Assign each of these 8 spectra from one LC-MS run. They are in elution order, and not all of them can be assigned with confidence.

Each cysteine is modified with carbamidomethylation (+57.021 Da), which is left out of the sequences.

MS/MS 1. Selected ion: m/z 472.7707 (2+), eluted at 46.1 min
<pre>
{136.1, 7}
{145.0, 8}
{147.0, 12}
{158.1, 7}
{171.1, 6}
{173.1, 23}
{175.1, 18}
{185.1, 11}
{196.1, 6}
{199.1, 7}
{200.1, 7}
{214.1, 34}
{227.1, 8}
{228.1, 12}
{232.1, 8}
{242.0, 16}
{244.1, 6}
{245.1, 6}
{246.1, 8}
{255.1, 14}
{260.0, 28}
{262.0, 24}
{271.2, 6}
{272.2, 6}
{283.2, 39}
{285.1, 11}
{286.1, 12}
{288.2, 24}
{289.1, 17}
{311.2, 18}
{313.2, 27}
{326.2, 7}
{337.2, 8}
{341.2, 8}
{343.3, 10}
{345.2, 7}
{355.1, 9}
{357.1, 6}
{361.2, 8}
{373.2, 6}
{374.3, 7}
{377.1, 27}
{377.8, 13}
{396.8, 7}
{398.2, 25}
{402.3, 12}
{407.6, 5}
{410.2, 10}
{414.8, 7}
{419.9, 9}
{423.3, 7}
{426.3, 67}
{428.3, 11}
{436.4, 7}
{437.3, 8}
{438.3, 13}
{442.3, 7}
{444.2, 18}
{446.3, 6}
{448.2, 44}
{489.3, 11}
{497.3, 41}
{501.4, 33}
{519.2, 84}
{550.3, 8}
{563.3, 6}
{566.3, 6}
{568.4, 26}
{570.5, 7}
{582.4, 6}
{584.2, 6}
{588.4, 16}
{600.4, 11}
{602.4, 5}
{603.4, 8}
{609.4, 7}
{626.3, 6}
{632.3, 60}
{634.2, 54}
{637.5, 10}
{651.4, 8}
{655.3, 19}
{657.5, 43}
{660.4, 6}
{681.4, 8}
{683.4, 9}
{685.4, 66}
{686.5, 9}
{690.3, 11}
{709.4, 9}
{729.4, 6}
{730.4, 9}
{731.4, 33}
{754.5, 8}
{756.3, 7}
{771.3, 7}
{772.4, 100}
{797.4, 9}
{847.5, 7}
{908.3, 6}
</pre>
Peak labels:
y1 +R	175.1
y2 +S	262.0
y3 +D	377.1
y4 +A	448.2
y5 +A	519.2
y6 +L	632.3
y7 +V	731.4
b3 +GGV	214.1
b4 +V	313.2
b5 +L	426.3
b6 +A	497.3
b7 +A	568.4
b8 +D	683.4
y1-17	158.1
y2-18	244.1
b3-18	196.1
b7-18	550.3
a4	285.1
a5	398.2
a8	655.3
Proposed peptide: GGVVLAADSR
Certainty: 90%

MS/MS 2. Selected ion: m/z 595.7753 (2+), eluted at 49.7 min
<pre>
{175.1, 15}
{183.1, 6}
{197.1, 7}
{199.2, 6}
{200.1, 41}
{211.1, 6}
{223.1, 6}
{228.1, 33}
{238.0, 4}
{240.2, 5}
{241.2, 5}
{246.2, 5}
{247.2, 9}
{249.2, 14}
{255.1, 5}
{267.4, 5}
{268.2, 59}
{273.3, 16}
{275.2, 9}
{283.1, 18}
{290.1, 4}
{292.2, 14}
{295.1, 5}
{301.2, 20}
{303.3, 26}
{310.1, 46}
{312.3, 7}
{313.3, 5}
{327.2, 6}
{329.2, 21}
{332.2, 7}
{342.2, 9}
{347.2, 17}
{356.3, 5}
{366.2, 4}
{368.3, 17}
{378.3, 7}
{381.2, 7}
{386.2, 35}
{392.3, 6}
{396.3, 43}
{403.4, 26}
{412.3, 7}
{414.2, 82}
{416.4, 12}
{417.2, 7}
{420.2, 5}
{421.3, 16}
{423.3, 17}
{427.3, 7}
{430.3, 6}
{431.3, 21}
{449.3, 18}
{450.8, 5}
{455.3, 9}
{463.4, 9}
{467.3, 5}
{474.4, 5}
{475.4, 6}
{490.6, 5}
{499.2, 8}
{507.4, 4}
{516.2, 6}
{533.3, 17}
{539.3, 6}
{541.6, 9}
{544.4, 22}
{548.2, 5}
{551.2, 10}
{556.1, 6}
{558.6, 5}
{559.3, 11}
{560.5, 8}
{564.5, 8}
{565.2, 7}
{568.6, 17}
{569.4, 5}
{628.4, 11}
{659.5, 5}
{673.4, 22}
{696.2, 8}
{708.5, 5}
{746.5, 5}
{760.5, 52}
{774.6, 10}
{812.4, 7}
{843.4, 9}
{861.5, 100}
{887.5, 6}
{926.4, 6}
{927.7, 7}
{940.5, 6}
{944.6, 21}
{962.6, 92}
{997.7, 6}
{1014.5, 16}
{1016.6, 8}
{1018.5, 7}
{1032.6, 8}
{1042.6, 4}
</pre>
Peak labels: no ion series assigned
Proposed peptide: no reliable match

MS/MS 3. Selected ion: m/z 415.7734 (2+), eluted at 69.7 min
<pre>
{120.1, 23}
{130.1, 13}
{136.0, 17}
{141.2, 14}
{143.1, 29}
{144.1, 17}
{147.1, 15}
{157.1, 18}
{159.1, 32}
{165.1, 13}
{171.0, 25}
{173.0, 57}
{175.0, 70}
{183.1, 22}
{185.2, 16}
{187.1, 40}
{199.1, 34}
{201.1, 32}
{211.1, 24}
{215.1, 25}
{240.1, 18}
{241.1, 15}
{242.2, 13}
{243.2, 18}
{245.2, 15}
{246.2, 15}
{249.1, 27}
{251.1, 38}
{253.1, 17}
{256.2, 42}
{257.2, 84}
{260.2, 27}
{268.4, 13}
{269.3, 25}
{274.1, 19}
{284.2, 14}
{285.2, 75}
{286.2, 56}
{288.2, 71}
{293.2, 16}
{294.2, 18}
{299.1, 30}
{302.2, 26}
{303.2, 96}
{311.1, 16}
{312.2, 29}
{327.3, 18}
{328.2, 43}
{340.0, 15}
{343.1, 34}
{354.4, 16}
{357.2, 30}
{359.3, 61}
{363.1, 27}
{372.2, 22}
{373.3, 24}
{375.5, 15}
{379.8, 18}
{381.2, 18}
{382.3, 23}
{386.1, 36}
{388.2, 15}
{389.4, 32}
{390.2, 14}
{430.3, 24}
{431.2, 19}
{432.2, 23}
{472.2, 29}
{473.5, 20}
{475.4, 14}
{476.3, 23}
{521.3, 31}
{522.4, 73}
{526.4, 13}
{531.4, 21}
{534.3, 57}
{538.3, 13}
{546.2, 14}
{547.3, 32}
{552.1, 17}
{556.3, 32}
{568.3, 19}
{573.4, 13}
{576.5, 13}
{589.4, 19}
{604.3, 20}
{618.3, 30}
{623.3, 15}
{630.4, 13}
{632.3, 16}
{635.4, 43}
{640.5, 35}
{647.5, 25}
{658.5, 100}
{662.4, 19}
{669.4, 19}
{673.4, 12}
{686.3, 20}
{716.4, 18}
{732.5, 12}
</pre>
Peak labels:
y1 +K	147.1
y3 +LL	373.3
y6 +SVV	658.5
b2 +AT	173.0
b4 +SV	359.3
y2 or b3	260.2
Proposed peptide: ATSVVLLK
Certainty: 60%
Other contenders: something else (40%)

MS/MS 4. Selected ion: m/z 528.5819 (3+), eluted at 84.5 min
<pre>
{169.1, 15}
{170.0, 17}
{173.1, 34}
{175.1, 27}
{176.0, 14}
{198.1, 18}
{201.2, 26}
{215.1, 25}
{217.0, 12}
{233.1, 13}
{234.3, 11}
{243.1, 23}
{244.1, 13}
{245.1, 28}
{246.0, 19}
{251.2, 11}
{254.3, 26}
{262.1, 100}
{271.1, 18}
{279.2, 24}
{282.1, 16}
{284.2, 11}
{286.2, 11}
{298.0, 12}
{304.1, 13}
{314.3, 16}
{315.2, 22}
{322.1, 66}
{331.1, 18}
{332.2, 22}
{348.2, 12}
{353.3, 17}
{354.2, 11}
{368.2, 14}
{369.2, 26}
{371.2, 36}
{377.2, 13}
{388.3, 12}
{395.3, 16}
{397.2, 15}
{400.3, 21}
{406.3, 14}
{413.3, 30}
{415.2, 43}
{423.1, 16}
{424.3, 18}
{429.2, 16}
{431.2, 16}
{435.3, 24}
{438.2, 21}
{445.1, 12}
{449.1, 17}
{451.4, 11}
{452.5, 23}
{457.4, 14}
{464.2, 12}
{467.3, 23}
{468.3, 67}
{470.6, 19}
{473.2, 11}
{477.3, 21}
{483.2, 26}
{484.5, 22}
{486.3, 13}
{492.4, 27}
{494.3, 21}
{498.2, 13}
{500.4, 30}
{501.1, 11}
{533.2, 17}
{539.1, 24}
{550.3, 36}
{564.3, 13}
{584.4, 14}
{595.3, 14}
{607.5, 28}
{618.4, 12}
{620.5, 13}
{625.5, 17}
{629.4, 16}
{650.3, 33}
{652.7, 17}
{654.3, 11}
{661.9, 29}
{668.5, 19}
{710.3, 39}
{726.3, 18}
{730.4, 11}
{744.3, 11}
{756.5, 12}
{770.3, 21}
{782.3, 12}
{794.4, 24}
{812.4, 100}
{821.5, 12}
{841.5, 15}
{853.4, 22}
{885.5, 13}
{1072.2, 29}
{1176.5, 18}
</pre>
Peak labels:
y1 +R	175.1
y2 +F	322.1
y6	744.3
y8^2 +QE	501.1
y10^2 +YA	618.4
y11^2 +S	661.9
b2 +FN	262.1
b3-18	331.1
y2-18 or y5^2	304.1
Proposed peptide: FNSYAQEHVGEFR
Certainty: 95%

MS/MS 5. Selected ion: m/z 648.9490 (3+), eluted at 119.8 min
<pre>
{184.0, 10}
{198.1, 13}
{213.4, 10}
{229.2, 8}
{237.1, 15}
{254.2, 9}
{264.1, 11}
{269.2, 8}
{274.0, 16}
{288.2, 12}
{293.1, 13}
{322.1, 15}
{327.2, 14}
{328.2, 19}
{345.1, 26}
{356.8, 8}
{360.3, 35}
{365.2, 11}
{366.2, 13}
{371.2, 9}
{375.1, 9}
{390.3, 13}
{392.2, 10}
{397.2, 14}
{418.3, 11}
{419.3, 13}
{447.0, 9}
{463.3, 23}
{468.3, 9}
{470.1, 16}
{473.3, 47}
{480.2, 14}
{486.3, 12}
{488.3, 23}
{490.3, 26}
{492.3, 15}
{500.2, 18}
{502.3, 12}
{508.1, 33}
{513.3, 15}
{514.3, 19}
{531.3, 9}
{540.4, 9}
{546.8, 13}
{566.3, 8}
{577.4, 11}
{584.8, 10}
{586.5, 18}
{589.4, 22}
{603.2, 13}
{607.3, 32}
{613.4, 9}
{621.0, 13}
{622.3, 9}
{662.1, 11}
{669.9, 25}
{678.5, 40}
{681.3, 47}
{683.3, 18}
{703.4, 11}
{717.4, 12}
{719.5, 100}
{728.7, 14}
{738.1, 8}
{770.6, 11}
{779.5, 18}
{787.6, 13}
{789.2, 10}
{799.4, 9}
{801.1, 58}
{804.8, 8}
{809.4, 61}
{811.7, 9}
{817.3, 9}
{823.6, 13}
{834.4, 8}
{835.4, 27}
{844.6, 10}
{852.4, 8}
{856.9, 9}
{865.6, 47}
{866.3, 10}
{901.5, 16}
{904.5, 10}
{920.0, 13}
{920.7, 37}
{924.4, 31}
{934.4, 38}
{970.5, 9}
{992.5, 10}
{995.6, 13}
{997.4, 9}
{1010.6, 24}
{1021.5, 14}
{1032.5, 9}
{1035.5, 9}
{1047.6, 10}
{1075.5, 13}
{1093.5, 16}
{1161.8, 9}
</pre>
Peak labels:
y6	717.4
y9 +FND	1093.5
y11^2 +NM	669.9
y12^2 +V	719.5
y13^2 +Y	801.1
y14^2 +E	865.6
b4	345.1
b5 +Y	508.1
b6 +V	607.3
b8 +NM	852.4
b9^2 +F	500.2
b12^2 +NDH	683.3
b8-18	834.4
Proposed peptide: GSAEYVNMFNDHGDNFK
Certainty: 95%

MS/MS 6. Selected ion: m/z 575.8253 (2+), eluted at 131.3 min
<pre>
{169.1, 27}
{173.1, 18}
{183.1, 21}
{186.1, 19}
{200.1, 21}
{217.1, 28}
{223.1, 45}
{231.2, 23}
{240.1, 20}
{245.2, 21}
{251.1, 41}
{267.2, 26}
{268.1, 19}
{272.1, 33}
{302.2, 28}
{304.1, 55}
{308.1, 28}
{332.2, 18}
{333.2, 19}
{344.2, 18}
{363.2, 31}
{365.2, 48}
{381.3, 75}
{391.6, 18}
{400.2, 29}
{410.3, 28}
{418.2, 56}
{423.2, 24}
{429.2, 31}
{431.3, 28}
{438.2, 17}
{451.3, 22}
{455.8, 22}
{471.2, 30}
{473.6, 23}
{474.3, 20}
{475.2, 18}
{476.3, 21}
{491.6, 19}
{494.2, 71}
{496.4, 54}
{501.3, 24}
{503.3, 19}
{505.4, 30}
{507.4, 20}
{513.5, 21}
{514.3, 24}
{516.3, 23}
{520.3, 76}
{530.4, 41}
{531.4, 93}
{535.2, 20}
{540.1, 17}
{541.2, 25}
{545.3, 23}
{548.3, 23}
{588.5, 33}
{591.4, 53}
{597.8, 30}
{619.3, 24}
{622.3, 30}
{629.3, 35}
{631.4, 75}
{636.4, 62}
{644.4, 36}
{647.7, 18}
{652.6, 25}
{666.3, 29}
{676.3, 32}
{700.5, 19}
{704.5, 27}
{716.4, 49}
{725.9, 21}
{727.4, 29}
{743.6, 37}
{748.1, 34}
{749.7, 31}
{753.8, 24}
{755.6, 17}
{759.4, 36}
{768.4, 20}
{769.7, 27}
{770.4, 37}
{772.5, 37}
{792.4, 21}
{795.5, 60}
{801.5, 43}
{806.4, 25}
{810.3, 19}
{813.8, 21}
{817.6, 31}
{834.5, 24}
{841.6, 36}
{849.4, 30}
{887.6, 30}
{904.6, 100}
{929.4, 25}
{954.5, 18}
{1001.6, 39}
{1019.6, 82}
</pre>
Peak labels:
y2 +VI	231.2
y3 +T	332.2
y5 +ST	520.3
y6 +V	619.3
b2 +AP	169.1
b6	631.4
b10	1019.6
b5-18	514.3
b7-18	700.5
a3	240.1
Proposed peptide: APVTYVSTTVI
Certainty: 80%
Other contenders: something else (20%)

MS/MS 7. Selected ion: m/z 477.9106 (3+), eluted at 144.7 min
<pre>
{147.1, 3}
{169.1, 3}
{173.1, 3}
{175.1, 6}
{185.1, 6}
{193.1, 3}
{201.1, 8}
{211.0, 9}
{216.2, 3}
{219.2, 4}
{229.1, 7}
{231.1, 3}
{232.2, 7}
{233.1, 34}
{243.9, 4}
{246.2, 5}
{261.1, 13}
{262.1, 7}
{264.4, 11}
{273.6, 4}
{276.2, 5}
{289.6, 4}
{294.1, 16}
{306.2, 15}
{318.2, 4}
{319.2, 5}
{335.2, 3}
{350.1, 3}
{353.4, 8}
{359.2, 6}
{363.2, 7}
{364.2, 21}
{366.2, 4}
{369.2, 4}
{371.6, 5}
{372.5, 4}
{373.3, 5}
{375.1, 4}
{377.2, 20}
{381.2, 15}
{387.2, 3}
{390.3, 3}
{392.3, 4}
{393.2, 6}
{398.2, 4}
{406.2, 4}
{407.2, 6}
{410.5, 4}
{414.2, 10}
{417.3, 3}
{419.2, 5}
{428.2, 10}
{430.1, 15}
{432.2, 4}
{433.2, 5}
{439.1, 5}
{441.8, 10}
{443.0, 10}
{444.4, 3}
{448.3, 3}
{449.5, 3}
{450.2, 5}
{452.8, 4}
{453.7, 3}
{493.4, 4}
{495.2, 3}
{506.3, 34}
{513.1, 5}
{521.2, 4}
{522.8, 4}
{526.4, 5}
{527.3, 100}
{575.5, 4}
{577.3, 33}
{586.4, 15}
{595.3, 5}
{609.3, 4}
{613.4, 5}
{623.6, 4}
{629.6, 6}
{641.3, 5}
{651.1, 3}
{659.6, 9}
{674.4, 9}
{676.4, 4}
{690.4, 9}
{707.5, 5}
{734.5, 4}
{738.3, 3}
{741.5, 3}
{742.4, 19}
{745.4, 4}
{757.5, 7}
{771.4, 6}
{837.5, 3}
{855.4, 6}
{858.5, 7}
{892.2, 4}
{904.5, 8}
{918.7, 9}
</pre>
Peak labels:
y1 +R	175.1
y2 +M	306.2
y3 +A	377.2
y4 +E	506.3
y5 +A	577.3
y6 +L	690.4
b6	595.3
b7 +F	742.4
b8 +L	855.4
b8^2	428.2
Proposed peptide: SHAVAEFLAEAMR
Certainty: 90%

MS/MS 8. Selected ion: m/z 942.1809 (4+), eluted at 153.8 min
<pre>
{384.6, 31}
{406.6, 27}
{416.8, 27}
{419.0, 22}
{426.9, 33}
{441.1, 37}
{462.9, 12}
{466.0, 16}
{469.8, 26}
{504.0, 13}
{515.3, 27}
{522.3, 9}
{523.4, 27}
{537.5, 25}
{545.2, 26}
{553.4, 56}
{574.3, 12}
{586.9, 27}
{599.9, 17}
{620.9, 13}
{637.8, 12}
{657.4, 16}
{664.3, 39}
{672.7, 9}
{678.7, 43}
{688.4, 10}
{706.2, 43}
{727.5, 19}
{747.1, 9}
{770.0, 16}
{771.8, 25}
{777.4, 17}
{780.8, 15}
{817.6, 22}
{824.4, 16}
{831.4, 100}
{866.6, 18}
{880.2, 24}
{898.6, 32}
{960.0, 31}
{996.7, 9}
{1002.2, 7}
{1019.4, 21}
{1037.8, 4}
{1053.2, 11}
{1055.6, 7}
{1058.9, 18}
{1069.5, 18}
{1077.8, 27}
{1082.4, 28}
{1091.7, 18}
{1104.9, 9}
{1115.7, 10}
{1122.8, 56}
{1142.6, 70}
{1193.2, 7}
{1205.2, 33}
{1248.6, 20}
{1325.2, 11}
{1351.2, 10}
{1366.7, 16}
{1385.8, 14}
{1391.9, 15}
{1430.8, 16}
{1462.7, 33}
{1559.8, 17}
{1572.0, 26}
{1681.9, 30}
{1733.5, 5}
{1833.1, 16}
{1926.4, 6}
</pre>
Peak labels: no ion series assigned
Proposed peptide: no peptide assigned

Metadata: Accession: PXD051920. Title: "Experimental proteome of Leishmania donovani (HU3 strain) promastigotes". The biological material was derived from Leishmania donovani. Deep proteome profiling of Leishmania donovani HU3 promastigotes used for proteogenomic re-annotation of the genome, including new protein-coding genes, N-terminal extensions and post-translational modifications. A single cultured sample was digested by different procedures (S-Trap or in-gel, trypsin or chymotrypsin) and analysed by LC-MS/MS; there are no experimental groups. Sample conditions: strain: HU3; material: promastigote cells; time: mid-logarithmic growth phase; medium: RPMI with 10% fetal bovine serum and hemin. Proteolytic enzyme: trypsin. These spectra were measured on LTQ Orbitrap Velos. Fragment masses are of low resolution, good to about 0.5 m/z.